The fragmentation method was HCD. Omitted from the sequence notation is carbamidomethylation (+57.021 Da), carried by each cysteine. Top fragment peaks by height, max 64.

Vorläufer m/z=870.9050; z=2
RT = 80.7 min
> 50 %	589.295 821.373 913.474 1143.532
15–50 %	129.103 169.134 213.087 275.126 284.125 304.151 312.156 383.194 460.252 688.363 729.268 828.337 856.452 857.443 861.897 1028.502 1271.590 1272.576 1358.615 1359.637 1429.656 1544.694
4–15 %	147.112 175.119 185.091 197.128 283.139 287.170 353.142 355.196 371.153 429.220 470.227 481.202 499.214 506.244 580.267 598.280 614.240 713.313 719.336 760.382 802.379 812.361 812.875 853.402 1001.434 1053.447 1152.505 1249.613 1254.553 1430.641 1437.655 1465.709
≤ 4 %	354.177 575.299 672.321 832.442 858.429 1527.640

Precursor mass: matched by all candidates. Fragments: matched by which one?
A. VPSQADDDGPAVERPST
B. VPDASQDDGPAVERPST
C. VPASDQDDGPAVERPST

B, i.e. VPDASQDDGPAVERPST.

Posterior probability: 99%
Ions assigned:
a(2)+: 169.134
internal PS: 185.091
b(2)+: 197.128
internal PD: 213.087
internal PDA: 284.125
y(3)+: 304.151
b(3)+: 312.156
a(4)+: 355.196
b(4)+: 383.194
y(4)+: 460.252
b(5)+: 470.227
internal PDASQ: 499.214
y(10)-NH3++: 506.244
b(6)-H2O+: 580.267
y(5)+: 589.295
b(6)+: 598.280
internal PDASQD: 614.240
y(6)+: 688.363
b(7)+: 713.313
b(14)++: 719.336
b(16)-H2O++: 802.379
y(16)-H2O++: 812.361
y(16)++: 821.373
b(8)+: 828.337
y(8)+: 856.452
precursor-H2O++: 861.897
y(9)+: 913.474
y(10)+: 1028.502
b(11)+: 1053.447
y(11)+: 1143.532
b(12)+: 1152.505
y(12)-NH3+: 1254.553
y(12)+: 1271.590
y(13)+: 1358.615
y(14)+: 1429.656
b(14)+: 1437.655
y(15)-NH3+: 1527.640
y(15)+: 1544.694